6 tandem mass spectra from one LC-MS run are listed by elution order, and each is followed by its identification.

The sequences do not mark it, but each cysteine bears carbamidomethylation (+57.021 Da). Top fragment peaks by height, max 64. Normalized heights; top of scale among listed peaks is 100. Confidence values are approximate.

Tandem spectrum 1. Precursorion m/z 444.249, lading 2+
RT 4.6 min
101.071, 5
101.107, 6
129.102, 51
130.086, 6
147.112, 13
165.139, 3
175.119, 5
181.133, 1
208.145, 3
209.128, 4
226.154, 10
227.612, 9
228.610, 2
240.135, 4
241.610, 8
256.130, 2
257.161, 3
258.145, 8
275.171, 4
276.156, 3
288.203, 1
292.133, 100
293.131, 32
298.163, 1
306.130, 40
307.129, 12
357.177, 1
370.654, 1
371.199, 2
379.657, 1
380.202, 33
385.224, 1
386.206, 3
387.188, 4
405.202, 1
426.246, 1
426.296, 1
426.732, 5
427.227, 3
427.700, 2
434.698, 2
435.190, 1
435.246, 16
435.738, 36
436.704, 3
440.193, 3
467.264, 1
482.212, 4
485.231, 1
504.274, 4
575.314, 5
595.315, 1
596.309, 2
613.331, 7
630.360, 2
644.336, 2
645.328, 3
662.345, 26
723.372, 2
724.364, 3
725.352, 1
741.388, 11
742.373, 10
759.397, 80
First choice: KPSATQQK
Estimated confidence: near certain
Peak annotations:
| m/z | ion |
|---|---|
| 759.397 | y7 |
| 129.102 | y1-18 |
| 435.738 | p-17(2+) |
| 380.202 | y7(2+) |
| 662.345 | y6 |
| 435.246 | p-18(2+) |
| 147.112 | y1 |
| 741.388 | b7 |
| 226.154 | b2 |
| 742.373 | y7-17 |
| 258.145 | y2-17 |
| 613.331 | b6 |
| 130.086 | y1-17 |
| 101.107 | a1 |
| 101.071 | imm Q |
| 575.314 | y5 |
| 275.171 | y2 |
| 504.274 | y4 |
| 209.128 | b2-17 |
| 208.145 | b2-18 |
| 257.161 | y2-18 |
| 724.364 | b7-17 |
| 386.206 | y3-17 |
| 644.336 | y6-18 |
| 256.130 | internal PSA |
| 371.199 | b7(2+) |
| 723.372 | b7-18 |
| 485.231 | internal PSATQ |
| 595.315 | b6-18 |
| 298.163 | b6-18(2+) |
| 467.264 | b5-18 |
| 357.177 | internal PSAT |

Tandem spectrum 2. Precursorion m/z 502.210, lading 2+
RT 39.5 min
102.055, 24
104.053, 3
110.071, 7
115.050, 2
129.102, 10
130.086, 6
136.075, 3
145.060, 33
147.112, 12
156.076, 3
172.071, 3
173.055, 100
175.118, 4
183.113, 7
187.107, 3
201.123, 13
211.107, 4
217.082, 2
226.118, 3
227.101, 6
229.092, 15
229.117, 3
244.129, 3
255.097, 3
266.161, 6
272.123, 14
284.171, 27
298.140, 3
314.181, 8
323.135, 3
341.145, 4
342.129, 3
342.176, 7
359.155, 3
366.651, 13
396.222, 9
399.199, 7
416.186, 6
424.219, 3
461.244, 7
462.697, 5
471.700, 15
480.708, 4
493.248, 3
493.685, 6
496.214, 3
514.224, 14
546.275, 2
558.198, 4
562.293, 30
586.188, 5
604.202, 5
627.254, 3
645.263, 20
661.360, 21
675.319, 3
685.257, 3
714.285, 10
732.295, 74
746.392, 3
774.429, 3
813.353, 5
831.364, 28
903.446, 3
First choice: [Carbamyl]-EVSMDDHK
Estimated confidence: near certain
Peak annotations:
| m/z | ion |
|---|---|
| 173.055 | b1 |
| 732.295 | y6 |
| 145.060 | a1 |
| 831.364 | y7 |
| 284.171 | y2 |
| 102.055 | imm E |
| 645.263 | y5 |
| 514.224 | y4 |
| 272.123 | b2 |
| 366.651 | y6(2+) |
| 147.112 | y1 |
| 129.102 | y1-18 |
| 714.285 | y6-18 |
| 399.199 | y3 |
| 110.071 | imm H |
| 266.161 | y2-18 |
| 416.186 | y7(2+) |
| 130.086 | y1-17 |
| 813.353 | y7-18 |
| 341.145 | b3-18 |
| 359.155 | b3 |
| 496.214 | y4-18 |
| 323.135 | y5(2+) |
| 187.107 | internal VS |
| 244.129 | a2 |
| 104.053 | imm M |
| 627.254 | y5-18 |

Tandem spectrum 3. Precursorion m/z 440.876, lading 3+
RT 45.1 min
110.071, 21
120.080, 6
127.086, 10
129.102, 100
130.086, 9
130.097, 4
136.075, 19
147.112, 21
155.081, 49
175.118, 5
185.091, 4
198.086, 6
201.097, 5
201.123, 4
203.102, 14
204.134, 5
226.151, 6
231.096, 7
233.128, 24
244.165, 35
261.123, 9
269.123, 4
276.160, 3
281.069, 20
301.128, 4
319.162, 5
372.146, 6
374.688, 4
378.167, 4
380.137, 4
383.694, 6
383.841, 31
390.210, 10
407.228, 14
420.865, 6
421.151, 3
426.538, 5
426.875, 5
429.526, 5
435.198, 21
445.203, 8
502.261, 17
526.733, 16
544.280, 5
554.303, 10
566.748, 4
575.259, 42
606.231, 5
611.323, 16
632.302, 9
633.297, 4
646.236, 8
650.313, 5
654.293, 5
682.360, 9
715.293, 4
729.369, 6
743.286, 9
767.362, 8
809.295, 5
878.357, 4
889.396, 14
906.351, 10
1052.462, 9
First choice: [Carbamyl]-KPYCNAHYPK
Estimated confidence: near certain
Peak annotations:
| m/z | ion |
|---|---|
| 129.102 | y1-18 |
| 575.259 | y9(2+) |
| 244.165 | y2 |
| 383.841 | y9(3+) |
| 435.198 | p-17(3+) |
| 147.112 | y1 |
| 110.071 | imm H |
| 136.075 | imm Y |
| 526.733 | y8(2+) |
| 889.396 | y7 |
| 407.228 | y3 |
| 130.086 | y1-17 |
| 1052.462 | y8 |
| 743.286 | internal PYCNAH |
| 445.203 | y7(2+) |
| 729.369 | y6 |
| 544.280 | y4 |
| 606.231 | internal PYCNA |
| 566.748 | y9-17(2+) |
| 421.151 | internal PYC |

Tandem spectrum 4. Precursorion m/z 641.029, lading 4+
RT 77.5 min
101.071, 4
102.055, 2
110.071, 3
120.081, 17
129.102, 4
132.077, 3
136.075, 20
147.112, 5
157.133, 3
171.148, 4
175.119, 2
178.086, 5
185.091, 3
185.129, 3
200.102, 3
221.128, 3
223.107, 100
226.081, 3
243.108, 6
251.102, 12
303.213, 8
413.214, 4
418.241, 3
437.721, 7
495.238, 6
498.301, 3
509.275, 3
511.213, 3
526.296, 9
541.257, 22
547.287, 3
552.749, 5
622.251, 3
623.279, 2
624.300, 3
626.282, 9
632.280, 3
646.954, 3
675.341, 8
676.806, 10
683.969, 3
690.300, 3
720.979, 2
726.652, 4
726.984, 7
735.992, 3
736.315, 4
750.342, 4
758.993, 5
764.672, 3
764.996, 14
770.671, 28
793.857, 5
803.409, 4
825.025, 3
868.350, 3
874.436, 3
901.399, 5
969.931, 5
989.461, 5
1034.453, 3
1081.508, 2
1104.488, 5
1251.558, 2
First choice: SYNQEHSQSFTFDDAQQEDRK at M+1
Estimated confidence: very likely
Peak annotations:
| m/z | ion |
|---|---|
| 223.107 | a2 |
| 770.671 | y19(3+) |
| 136.075 | imm Y |
| 120.081 | imm F |
| 251.102 | b2 |
| 676.806 | y11(2+) |
| 626.282 | y10(2+) |
| 675.341 | y5 |
| 303.213 | y2 |
| 437.721 | y7(2+) |
| 243.108 | internal NQ |
| 495.238 | y8(2+) |
| 1104.488 | y9 |
| 552.749 | y9(2+) |
| 901.399 | y15(2+) |
| 147.112 | y1 |
| 793.857 | y13(2+) |
| 989.461 | y8 |
| 969.931 | y16(2+) |
| 129.102 | y1-18 |
| 101.071 | imm Q |
| 750.342 | y12(2+) |
| 874.436 | y7 |
| 547.287 | y4 |
| 110.071 | imm H |
| 825.025 | y20(3+) |
| 646.954 | y16(3+) |
| 1034.453 | y17(2+) |
| 418.241 | y3 |
| 622.251 | b5 |
| 200.102 | internal AQ |
| 102.055 | imm E |
| 1251.558 | y10 |

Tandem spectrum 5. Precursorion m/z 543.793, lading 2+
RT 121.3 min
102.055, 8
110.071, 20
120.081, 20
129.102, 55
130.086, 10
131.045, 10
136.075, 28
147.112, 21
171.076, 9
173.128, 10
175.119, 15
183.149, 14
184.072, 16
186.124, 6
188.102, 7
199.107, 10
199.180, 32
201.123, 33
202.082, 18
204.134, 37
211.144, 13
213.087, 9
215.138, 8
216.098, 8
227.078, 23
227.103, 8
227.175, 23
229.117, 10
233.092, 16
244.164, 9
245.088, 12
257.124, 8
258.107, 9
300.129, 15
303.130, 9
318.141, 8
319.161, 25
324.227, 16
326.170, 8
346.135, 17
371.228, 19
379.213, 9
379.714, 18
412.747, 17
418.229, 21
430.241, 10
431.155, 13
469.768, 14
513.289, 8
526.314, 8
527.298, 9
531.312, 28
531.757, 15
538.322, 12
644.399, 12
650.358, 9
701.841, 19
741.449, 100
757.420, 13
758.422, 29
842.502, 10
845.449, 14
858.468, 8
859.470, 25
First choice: [Carbamyl]-SNTPILVDGK
Estimated confidence: near certain
Peak annotations:
| m/z | ion |
|---|---|
| 741.449 | y7 |
| 129.102 | y1-18 |
| 204.134 | y2 |
| 531.312 | y5 |
| 319.161 | y3 |
| 227.078 | b2-18 |
| 418.229 | y4 |
| 147.112 | y1 |
| 371.228 | y7(2+) |
| 412.747 | y8-18(2+) |
| 346.135 | b3 |
| 324.227 | internal PIL |
| 469.768 | y9-18(2+) |
| 538.322 | internal PILVD |
| 644.399 | y6 |
| 245.088 | b2 |
| 842.502 | y8 |
| 131.045 | b1 |
| 130.086 | y1-17 |
| 318.141 | a3 |
| 186.124 | y2-18 |

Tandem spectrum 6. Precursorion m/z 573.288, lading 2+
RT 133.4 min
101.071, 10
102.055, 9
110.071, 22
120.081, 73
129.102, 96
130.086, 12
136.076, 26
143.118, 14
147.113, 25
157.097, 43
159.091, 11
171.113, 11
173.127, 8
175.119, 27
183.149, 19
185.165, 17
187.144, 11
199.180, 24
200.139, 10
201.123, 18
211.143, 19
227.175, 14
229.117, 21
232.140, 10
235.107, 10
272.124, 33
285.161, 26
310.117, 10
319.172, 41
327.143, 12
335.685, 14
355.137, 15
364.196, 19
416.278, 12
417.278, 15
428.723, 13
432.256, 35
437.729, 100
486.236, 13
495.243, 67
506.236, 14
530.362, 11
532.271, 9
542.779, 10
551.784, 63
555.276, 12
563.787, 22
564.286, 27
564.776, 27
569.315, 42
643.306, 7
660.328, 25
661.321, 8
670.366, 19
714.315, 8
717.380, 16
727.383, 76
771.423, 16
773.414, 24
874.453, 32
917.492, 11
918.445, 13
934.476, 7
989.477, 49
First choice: [Carbamyl]-IDFGTHISGR
Estimated confidence: near certain
Peak annotations:
| m/z | ion |
|---|---|
| 437.729 | y8(2+) |
| 129.102 | a1 |
| 727.383 | y7 |
| 120.081 | imm F |
| 495.243 | y9(2+) |
| 989.477 | y9 |
| 157.097 | b1 |
| 569.315 | y5 |
| 319.172 | y3 |
| 432.256 | y4 |
| 272.124 | b2 |
| 874.453 | y8 |
| 564.776 | p-17(2+) |
| 564.286 | p-18(2+) |
| 175.119 | y1 |
| 285.161 | y5(2+) |
| 110.071 | imm H |
| 364.196 | y7(2+) |
| 670.366 | y6 |
| 201.123 | internal IS |
| 335.685 | y6(2+) |
| 486.236 | b9(2+) |
| 428.723 | y8-18(2+) |
| 232.140 | y2 |
| 714.315 | b6 |
| 173.127 | internal IS-28 |

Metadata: Sample organism: Homo sapiens. Recorded for this sample: material: cell line; strain: 59M. Protein cleavage by trypsin. MS/MS fragmentation: HCD.